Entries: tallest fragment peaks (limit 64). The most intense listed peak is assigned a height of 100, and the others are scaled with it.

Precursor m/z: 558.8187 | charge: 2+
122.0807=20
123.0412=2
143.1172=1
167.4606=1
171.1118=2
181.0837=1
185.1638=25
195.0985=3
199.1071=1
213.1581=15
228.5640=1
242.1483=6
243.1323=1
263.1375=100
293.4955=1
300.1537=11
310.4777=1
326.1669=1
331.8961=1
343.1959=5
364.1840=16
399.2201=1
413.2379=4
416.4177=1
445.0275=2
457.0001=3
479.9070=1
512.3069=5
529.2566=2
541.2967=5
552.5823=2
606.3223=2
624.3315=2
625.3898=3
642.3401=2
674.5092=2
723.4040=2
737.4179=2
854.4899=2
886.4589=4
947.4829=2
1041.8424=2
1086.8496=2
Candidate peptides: {"LVLGELQTPF": "99%"}
Molecular formula: C53H85N11O15
Theoretical neutral mass: 1115.6227 Da
Precursor mass error: +0.2 ppm
Precursor neutral mass: 1115.623 Da
Annotated peaks:
* 263.1375 = y2
* 364.1840 = y3
* 213.1581 = b2
* 512.3069 = b5
* 625.3898 = b6
* 854.4899 = b8
* 886.4589 = y8-18
* 185.1638 = a2
* 143.1172 = internal-LG-28
* 171.1118 = internal-LG
* 199.1071 = internal-TP
* 242.1483 = internal-LQ
* 243.1323 = internal-EL
* 300.1537 = internal-LGE
* 343.1959 = internal-LQT
* 399.2201 = internal-VLGE
* 413.2379 = internal-LGEL

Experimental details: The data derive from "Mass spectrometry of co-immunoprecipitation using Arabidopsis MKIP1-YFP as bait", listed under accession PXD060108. Sample source (organism): Arabidopsis thaliana. Recorded for this sample: strain: Col-0; extract: anti-YFP co-immunoprecipitate. Enzyme: trypsin. Spectrometer: Q Exactive. Note that fragments of known charge are reported as if singly charged.